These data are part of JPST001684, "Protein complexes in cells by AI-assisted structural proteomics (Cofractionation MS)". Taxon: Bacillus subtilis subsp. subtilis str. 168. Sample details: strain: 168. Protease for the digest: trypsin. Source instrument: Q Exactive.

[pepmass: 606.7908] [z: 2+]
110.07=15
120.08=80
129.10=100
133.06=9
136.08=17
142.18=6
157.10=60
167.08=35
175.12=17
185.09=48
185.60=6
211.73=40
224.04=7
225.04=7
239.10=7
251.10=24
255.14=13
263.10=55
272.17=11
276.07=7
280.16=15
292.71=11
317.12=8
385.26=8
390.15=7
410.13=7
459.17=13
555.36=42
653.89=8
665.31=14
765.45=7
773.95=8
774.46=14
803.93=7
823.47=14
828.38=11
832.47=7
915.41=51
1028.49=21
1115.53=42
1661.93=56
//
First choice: PSLSYMDIMR (almost certain, 99%)
Theoretical neutral mass: 1211.5679 Da
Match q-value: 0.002
Protein match: Delta-aminolevulinic acid dehydratase (hemB, P30950)
Residues: 249-258
Measured neutral mass: 1211.567 Da
Stretches of unproven order: M6-M9
Ion assignments: 157.10 [a2] | 915.41 [y7] | 185.09 [b2] | 1115.53 [y9] | 167.08 [b2-18] | 1028.49 [y8] | 136.08 [Imm-Y] | 175.12 [y1] | 280.16 [b3-18] | 665.31 [y5] | 828.38 [y6]